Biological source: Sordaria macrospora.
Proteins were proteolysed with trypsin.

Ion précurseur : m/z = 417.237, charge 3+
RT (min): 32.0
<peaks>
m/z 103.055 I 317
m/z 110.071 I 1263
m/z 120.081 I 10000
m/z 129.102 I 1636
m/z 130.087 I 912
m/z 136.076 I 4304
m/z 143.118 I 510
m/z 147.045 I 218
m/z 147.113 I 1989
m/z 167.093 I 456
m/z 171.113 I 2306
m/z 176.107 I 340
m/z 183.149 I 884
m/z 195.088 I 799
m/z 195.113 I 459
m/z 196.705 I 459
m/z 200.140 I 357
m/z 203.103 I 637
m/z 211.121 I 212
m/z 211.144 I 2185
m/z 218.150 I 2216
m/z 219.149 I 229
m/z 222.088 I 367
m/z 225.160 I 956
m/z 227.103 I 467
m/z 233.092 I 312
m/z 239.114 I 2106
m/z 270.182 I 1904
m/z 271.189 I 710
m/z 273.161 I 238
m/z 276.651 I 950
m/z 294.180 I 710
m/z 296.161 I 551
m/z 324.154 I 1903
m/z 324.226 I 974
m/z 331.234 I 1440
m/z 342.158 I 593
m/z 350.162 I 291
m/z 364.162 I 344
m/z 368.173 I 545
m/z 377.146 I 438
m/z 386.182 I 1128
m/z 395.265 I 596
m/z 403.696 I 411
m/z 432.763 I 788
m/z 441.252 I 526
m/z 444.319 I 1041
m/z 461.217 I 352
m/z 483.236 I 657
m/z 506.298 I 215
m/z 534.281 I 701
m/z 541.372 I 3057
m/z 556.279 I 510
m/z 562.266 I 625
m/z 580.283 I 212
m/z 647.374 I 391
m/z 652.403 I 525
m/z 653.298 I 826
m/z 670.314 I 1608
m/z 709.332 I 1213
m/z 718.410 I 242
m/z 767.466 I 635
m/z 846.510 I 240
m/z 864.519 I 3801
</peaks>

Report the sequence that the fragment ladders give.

The neutral mass is 1248.689 Da for the 3+ precursor at m/z 417.237.

y-ion series, C-terminus onward, starting at 19.018 (water plus a proton):
y1 147.113: +128.095 = K
y2 218.150: +71.037 = A
y3 331.234: +113.084 = L/I
y4 444.319: +113.085 = L/I
y5 541.372: +97.053 = P
y7 767.466: +226.094 = maybe E + P; order not shown
y8 864.519: +97.053 = P
Last y ion to MH+: 385.18 = a stretch that the mass alone does not identify

b series, read from the N-terminus, starting from a proton (1.007):
b 386.182: +385.175 = a stretch that the mass alone does not identify
b 483.236: +97.054 = P
b 580.283: +97.047 = P
b 709.332: +129.049 = E

What the steps support is {385.175}PPEPLLAK; they leave the rest open. Leu and Ile weigh the same, so both are written L.

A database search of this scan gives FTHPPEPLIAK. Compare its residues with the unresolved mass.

The gap of 385.175 is FTH, calculated 385.175.
Calculated mass 1248.687 Da; observed 1248.689 Da.

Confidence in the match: 0.99
What each peak is:
110.071  H immonium
120.081  F immonium
129.102  y(1)-H2O
130.087  y(1)-NH3
147.113  y(1)
183.149  PL-CO internal
195.113  PP internal
200.140  y(2)-H2O
211.121  TH-CO internal
211.144  PL internal
218.150  y(2)
227.103  PE internal
239.114  TH internal
271.189  y(5)++
324.154  PPE internal
324.226  PLI internal
331.234  y(3)
368.173  b(3)-H2O
386.182  b(3)
395.265  PLIA internal
403.696  b(7)++
432.763  y(8)++
444.319  y(4)
461.217  HPPE internal
483.236  b(4)
541.372  y(5)
580.283  b(5)
647.374  PPEPLI internal
652.403  y(6)-H2O
709.332  b(6)
767.466  y(7)
846.510  y(8)-H2O
864.519  y(8)